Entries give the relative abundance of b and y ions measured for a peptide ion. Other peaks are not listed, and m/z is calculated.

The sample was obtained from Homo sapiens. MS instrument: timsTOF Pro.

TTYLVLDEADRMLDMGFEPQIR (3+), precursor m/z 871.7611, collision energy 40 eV
366.166 (44) b3
416.262 (17) y3
479.250 (78) b4
489.247 (28) y8^2+
513.314 (74) y4
578.318 (62) b5
639.322 (26) b11^2+
642.357 (28) y5
691.403 (18) b6
704.842 (14) b12^2+
746.874 (20) y12^2+
789.425 (27) y6
804.387 (38) y13^2+
806.429 (26) b7
818.898 (26) b14^2+
839.906 (33) y14^2+
846.447 (37) y7
904.427 (32) y15^2+
912.929 (27) b16^2+
935.472 (13) b8
961.940 (41) y16^2+
977.487 (38) y8
1006.509 (23) b9
1018.482 (100) y17^2+
1068.017 (69) y18^2+
1092.514 (55) y9
1124.559 (32) y19^2+
1205.598 (14) y10
1206.090 (64) y20^2+
1408.678 (18) b12

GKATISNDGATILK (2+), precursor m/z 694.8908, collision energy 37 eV
257.161 (72) b3
260.197 (80) y2
358.208 (65) b4
471.293 (51) b5
474.329 (66) y4
602.387 (41) y6
717.414 (10) y7
787.394 (74) b8
831.457 (58) y8
915.453 (55) b10
918.489 (100) y9
1016.501 (12) b11
1031.573 (59) y10
1129.585 (60) b12
1132.621 (60) y11
1203.658 (79) y12
1242.669 (10) b13

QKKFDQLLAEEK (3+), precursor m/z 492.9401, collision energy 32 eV
276.155 (45) y2
405.198 (37) y3
476.235 (84) y4
589.319 (100) y5
601.332 (68) b10^2+
647.351 (45) b5
702.403 (48) y6
775.410 (52) b6
888.494 (18) b7

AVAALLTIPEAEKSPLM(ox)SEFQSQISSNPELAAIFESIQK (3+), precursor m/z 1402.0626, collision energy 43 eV
539.355 (43) b6
751.398 (55) y6
753.487 (30) b8
864.483 (33) y7
1286.172 (57) b24^2+
1345.736 (20) y12
1430.226 (29) b27^2+
1449.215 (22) y26^2+
1577.784 (100) y28^2+

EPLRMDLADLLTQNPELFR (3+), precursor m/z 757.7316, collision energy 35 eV
521.255 (81) b9^2+
559.304 (38) y9^2+
564.314 (74) y4
577.797 (88) b10^2+
661.367 (51) y5
684.863 (36) b12^2+
748.893 (100) b13^2+
775.410 (38) y6
805.914 (68) b14^2+
903.468 (40) y7
966.504 (49) y16^2+
1004.516 (39) y8
1041.503 (52) b9
1117.600 (44) y9
1154.587 (34) b10

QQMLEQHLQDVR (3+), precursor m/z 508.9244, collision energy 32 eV
274.187 (55) y2
389.214 (34) y3
504.750 (45) b8^2+
512.762 (100) y8^2+
569.304 (42) y9^2+
630.357 (27) y5
767.416 (25) y6
895.474 (25) y7
1024.517 (20) y8

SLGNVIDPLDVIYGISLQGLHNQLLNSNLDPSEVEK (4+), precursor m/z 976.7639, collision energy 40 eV
258.145 (53) b3
471.256 (42) b5
559.272 (100) y10^2+
584.340 (16) b6
616.294 (55) y11^2+
672.836 (45) y12^2+
688.351 (37) y6
699.367 (68) b7
729.378 (36) y13^2+
803.378 (33) y7
909.504 (56) b9
916.462 (37) y8
1024.531 (42) b10
1030.505 (37) y9
1068.040 (55) y19^2+
1117.537 (50) y10
1123.599 (51) b11
1168.098 (18) y21^2+
1224.640 (47) y22^2+
1236.683 (60) b12
1334.682 (54) y24^2+

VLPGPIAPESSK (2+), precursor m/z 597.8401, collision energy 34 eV
450.219 (97) y4
547.272 (100) y5
618.309 (39) y6
731.393 (55) y7
828.446 (75) y8
885.468 (81) y9
982.520 (42) y10